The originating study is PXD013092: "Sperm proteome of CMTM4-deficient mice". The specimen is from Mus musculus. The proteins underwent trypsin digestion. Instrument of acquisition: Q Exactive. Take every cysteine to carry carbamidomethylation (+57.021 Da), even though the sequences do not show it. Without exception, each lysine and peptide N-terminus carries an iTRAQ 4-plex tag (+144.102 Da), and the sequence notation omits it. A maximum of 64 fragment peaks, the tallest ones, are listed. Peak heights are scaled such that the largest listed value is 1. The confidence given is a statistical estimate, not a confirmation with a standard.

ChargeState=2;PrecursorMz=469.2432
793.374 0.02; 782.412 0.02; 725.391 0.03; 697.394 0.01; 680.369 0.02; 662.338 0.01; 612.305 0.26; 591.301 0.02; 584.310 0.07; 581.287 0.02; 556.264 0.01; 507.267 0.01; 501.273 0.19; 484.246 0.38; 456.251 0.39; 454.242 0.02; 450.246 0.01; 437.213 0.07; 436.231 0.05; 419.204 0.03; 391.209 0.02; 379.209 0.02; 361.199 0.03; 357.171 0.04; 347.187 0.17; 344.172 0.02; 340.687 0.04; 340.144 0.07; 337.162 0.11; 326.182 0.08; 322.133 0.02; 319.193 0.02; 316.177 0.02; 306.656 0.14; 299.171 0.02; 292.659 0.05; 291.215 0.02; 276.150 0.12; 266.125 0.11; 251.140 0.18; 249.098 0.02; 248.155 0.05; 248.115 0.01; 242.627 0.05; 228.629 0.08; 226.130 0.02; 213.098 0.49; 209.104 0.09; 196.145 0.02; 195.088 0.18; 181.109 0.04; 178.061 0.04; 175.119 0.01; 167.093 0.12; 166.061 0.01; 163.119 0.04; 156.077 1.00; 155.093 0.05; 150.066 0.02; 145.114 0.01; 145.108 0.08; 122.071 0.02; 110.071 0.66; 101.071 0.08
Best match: MAHQLGH (99%)
PTMs: only the fixed ones; Elemental formula: C37[13C]3H64N13[15N]O10S; Theoretical neutral mass: 936.4722 Da; Precursor error: -0.3 ppm; Bond coverage: 6 of 6; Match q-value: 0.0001; Precursor neutral mass: 936.472 Da; Specificity: one end was not made by the enzyme
Peak assignments: y1 156.077, y2 213.098, y3 326.182, y4 454.242, y5 591.301, y6 662.338, b1 276.150, b2 347.187, b3 484.246, b4 612.305, b4^2 306.656, b5 725.391, b6 782.412, y2-H2O 195.088, y4-H2O 436.231, y4-NH3 437.213, a1 248.155, a2 319.193, a3 456.251, a4 584.310, a5 697.394, int(AH-CO) 181.109, int(AH) 209.104, int(HQ) 266.125, int(QLG) 299.171, int(AHQ) 337.162, int(HQL) 379.209, int(AHQL) 450.246, immonium Q 101.071, immonium H 110.071, cleaved tag 145.108